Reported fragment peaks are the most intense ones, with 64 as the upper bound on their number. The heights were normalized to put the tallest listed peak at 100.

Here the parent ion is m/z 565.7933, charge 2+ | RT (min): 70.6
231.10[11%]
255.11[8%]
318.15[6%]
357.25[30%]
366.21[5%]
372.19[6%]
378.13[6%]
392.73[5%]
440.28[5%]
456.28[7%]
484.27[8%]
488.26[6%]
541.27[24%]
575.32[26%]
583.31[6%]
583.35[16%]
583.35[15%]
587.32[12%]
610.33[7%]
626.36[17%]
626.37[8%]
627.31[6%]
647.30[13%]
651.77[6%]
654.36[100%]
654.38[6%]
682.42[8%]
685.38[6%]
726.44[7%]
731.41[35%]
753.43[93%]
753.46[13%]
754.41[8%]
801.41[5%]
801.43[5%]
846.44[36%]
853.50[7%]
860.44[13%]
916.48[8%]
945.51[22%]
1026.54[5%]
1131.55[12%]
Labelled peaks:
- y2+ +PD, 231.10
- y3+ +M[Oxidation], 378.13
- y6+ +VVA, 647.30
- y9+ +VGL, 916.48
- b5+, 484.27
- b6+ +V, 583.35
- b7+ +V, 682.42
- b8+ +A, 753.46
- a5+, 456.28
Peptide matches: {"DVVGLVVAM[Oxidation]PD": "80%"}

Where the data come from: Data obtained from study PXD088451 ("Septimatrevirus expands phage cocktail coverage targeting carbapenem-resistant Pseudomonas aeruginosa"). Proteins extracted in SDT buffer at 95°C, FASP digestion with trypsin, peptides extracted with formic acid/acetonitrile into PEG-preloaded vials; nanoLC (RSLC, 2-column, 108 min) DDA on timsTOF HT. Proteins were proteolysed with trypsin. Which instrument? timsTOF HT.